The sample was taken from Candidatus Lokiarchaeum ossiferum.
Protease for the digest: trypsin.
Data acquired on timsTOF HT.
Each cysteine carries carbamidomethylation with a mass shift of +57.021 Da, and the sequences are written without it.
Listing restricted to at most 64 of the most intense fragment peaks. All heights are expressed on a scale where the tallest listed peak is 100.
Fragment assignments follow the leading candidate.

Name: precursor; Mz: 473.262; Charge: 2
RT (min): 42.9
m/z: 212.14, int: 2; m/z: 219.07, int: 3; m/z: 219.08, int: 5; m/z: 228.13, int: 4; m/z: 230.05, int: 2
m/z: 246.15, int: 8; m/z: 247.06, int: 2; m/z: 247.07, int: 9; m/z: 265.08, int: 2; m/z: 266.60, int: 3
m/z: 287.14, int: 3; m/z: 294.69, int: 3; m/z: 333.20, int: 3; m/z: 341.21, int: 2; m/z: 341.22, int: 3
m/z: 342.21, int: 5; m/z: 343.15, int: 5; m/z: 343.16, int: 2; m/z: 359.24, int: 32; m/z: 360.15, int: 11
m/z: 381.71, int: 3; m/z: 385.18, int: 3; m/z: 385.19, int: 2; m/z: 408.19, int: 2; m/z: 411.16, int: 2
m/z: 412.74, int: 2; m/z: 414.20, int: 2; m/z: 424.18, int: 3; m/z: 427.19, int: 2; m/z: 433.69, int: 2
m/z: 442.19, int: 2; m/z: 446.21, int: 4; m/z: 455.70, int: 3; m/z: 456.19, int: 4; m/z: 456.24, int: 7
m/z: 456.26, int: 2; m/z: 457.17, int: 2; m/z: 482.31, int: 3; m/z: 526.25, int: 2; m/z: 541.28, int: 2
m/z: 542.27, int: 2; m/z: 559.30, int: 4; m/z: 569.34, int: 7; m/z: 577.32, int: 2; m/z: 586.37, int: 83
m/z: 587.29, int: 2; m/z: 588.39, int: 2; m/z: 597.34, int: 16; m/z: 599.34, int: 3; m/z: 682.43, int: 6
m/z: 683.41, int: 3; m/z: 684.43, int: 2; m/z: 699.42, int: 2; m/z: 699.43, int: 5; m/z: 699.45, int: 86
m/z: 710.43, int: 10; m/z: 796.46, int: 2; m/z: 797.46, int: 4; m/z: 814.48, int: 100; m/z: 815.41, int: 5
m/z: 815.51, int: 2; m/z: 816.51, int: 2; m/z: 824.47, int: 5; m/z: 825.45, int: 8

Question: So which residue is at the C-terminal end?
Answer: Arginine (R)

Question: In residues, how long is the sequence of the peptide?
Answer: The peptide has 8 residues.

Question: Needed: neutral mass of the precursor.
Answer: Evaluating 2 × (m/z − 1.00728) gives 944.509 Da.

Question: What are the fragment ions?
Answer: a2 at 219.08, y2 at 246.15, b2 at 247.07, y3-NH3 at 342.21, y3 at 359.24, b3 at 360.15, b4-H2O at 456.19, int(DLNI) at 456.24, b4-NH3 at 457.17, y5-NH3 at 569.34, y5 at 586.37, b5 at 587.29, y6-NH3 at 682.43, y6 at 699.45, y7-H2O at 796.46, y7-NH3 at 797.46, y7 at 814.48

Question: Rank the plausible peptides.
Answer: MDLNIIAR
Estimated confidence: very high
Other possibilities: none close

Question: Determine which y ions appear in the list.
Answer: y2, y3, y5, y6 and y7.

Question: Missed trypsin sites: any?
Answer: Zero.

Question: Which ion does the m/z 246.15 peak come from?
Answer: The peak at m/z 246.15 is y2: the last 2 residues (AR), charge 1+.